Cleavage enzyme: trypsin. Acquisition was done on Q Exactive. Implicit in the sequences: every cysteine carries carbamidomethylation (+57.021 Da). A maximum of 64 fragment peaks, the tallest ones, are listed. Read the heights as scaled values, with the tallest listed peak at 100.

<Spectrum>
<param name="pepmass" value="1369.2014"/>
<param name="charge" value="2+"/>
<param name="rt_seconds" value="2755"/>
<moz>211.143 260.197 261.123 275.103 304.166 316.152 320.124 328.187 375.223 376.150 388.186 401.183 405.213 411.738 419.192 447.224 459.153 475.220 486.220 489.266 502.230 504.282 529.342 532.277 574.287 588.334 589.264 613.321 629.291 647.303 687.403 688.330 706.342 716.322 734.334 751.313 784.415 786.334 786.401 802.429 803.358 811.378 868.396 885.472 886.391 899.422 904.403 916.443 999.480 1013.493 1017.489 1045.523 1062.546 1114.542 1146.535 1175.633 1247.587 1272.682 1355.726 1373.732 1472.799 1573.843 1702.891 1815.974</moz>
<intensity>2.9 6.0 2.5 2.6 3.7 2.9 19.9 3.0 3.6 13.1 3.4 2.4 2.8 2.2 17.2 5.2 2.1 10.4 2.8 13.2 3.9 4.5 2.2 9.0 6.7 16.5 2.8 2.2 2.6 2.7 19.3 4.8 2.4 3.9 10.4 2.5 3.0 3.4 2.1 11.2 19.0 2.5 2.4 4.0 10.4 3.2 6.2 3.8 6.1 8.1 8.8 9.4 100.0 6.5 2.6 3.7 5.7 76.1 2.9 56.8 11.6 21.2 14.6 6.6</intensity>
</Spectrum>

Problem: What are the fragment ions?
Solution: 260.20 is y2, 375.22 is y3, 489.27 is y4, 588.33 is y5, 687.40 is y6, 802.43 is y7, 1062.55 is y9, 1175.63 is y10, 1272.68 is y11, 1373.73 is y12, 1472.80 is y13, 1573.84 is y14, 1702.89 is y15, 1815.97 is y16, 320.12 is b3, 419.19 is b4, 532.28 is b5, 647.30 is b6, 734.33 is b7, 784.42 is y7-18, 1045.52 is y9-17, 1355.73 is y12-18, 401.18 is b4-18, 629.29 is b6-18, 716.32 is b7-18, 803.36 is b8-18, 904.40 is b9-18, 1017.49 is b10-18, 1146.54 is b11-18, 1247.59 is b12-18, 504.28 is a5, 706.34 is a7, 211.14 is internal PI, 261.12 is internal PY, 304.17 is internal GFV, 316.15 is internal LDS, 328.19 is internal VLD, 376.15 is internal PYD, 475.22 is internal PYDV, 574.29 is internal PYDVV, 688.33 is internal PYDVVN

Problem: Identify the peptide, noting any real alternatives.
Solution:
* DGFVLDSSTLETVTPIPYDVVNDLK (almost certain)